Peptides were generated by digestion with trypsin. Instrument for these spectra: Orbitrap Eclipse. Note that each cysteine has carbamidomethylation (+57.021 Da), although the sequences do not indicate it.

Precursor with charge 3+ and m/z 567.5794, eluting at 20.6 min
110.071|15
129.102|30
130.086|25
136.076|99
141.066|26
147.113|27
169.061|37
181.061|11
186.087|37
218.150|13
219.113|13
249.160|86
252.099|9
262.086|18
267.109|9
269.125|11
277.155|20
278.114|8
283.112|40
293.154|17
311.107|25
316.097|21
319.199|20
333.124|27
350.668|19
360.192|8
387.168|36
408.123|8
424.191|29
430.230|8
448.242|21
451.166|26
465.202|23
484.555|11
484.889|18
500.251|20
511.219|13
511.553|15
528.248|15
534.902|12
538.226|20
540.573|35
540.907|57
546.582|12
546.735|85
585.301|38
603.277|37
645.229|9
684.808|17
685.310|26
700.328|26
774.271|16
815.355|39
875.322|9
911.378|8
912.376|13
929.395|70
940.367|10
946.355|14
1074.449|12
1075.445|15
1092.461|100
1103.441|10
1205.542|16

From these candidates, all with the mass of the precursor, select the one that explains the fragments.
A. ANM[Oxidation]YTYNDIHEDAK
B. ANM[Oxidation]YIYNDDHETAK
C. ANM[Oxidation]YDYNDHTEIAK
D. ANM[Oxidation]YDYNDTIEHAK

Option B.

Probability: 0.99
What each peak is:
* 1092.461 = y9
* 136.076 = imm. Y
* 249.160 = int YI-CO
* 546.735 = y9++
* 929.395 = y8
* 283.112 = int M[Oxidation]Y-CO
* 815.355 = y7
* 585.301 = y5
* 186.087 = b2
* 603.277 = y10++
* 169.061 = b2-NH3
* 129.102 = y1-H2O
* 424.191 = int M[Oxidation]YI
* 147.113 = y1
* 333.124 = b3
* 700.328 = y6
* 685.310 = y11++ isotope
* 130.086 = y1-NH3
* 311.107 = int M[Oxidation]Y
* 465.202 = y8++
* 448.242 = y4
* 316.097 = b3-NH3
* 538.226 = y9-NH3++
* 319.199 = y3
* 277.155 = int YI
* 350.668 = y6++
* 262.086 = int NM[Oxidation]
* 684.808 = y11++
* 293.154 = y5++
* 1205.542 = y10
* 110.071 = imm. H
* 1075.445 = y9-H2O isotope
* 218.150 = y2
* 912.376 = y8-NH3
* 1074.449 = y9-H2O
* 269.125 = b3-CH4SO
* 267.109 = int HE
* 278.114 = int YN
* 430.230 = y4-H2O